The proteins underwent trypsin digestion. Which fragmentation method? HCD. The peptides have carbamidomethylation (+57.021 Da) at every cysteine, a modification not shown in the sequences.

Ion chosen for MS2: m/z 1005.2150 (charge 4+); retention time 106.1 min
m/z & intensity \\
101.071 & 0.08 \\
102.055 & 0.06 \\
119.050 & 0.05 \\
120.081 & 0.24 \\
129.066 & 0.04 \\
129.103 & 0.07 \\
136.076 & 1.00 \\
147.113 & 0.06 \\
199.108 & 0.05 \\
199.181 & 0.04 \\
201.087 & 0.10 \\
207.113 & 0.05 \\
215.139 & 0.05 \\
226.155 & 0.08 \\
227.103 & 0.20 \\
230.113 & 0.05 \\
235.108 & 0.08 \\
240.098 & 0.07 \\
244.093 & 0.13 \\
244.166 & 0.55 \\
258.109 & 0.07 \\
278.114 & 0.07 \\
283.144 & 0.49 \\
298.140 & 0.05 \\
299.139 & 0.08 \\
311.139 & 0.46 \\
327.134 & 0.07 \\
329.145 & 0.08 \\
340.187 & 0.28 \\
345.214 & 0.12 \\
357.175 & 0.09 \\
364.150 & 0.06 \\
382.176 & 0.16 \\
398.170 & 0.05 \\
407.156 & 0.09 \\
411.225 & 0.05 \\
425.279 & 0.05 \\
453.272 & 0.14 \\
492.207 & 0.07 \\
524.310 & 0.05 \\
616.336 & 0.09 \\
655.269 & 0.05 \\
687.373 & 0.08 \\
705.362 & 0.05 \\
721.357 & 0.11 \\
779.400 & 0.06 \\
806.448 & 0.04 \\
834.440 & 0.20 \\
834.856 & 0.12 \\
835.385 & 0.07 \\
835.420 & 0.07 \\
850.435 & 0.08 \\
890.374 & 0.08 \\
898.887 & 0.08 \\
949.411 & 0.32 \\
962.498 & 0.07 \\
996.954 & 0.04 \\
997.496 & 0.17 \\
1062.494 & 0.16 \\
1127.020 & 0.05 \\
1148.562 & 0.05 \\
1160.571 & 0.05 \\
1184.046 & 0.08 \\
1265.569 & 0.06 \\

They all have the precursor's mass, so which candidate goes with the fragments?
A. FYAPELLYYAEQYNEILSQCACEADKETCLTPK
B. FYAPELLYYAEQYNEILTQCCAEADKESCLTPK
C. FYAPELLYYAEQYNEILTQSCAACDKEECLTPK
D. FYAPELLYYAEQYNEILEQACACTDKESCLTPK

Option B, FYAPELLYYAEQYNEILTQCCAEADKESCLTPK. The b and y ions that match come to 14 for A, 19 for B, 16 for C and 16 for D.

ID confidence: very high, 99%
Fragment annotation: y1 (147.113), y2 (244.166), y3 (345.214), y6 (705.362), y8 (962.498), y10 (1148.562), y14++ (834.856), y15++ (898.887), y16++ (949.411), y18++ (1062.494), y19++ (1127.020), y20++ (1184.046), y21++ (1265.569), b2 (311.139), b3 (382.176), b6 (721.357), b7 (834.440), b8 (997.496), b9 (1160.571), y1-H2O (129.103), y2-H2O (226.155), y15-NH3++ (890.374), y17-H2O++ (996.954), a2 (283.144), a7 (806.448), internal TP (199.108), internal AE (201.087), internal YA-CO (207.113), internal LT (215.139), internal PE (227.103), internal TQ (230.113), internal YA (235.108), internal EQ-H2O (240.098), internal NE (244.093), internal EQ (258.109), internal YN (278.114), internal APE (298.140), internal YY-CO (299.139), internal YY (327.134), internal AEQ (329.145), internal PEL (340.187), internal NEI (357.175), internal YAE (364.150), internal YYA (398.170), internal YNE (407.156), internal APEL (411.225), internal PELL (453.272), internal YAEQ (492.207), internal PELLY (616.336), internal PELLYY (779.400), imm. Q (101.071), imm. E (102.055), imm. F (120.081), imm. Y (136.076)